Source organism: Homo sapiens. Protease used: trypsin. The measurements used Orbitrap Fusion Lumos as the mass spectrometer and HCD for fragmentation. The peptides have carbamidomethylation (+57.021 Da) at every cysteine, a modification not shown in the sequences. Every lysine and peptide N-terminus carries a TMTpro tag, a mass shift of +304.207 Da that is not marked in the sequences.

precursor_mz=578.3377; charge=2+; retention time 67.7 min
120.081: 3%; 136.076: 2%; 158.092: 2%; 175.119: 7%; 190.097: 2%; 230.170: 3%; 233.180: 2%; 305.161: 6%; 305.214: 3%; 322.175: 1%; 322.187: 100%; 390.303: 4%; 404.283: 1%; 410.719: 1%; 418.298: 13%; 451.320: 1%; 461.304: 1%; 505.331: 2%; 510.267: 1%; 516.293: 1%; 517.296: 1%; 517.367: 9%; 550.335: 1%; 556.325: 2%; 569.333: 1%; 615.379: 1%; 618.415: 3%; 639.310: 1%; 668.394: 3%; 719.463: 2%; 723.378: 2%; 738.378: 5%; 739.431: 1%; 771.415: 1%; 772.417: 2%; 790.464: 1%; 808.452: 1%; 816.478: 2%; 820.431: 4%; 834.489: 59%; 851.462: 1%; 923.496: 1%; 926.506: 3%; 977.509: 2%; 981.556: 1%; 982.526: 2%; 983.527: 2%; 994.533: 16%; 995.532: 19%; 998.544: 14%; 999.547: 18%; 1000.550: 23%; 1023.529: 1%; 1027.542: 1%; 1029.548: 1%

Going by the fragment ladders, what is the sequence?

The precursor m/z of 578.3377 at charge 2+ translates to a neutral mass of 1154.661 Da.

Series: y; read from: C-terminus; start: water plus a proton (19.018):
y1 175.119: +156.101 = R
y2 322.187: +147.068 = F
y? 639.310: +317.123 = perhaps M + W (order unknown)
y? 738.378: +99.068 = V
From the last y ion to the intact peptide (MH+): 417.29 = L/I with the terminal +304.21

Start at 1.007 (a proton) and follow the b series from the N-terminus:
b1 418.298: +417.291 = L/I with the terminal +304.21
b2 517.367: +99.069 = V
b3 618.415: +101.048 = T
b4 719.463: +101.048 = T
b5 834.489: +115.026 = D
b6 981.556: +147.067 = F
From the final b ion to the whole peptide (MH+ minus water): 156.10 = R

The matched peptide is IVTTDFR, calculated mass 1154.662 Da. Telling L from I takes more than these masses.

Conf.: secure, 99%
Assigned peaks:
120.081 → imm F
158.092 → y1-NH3+
175.119 → y1+
305.161 → y2-NH3+
305.214 → intact tag
322.187 → y2+
390.303 → a1+
418.298 → b1+
517.367 → b2+
569.333 → p-H2O++
618.415 → b3+
639.310 → y5+
719.463 → b4+
738.378 → y6+
816.478 → b5-H2O+
834.489 → b5+
981.556 → b6+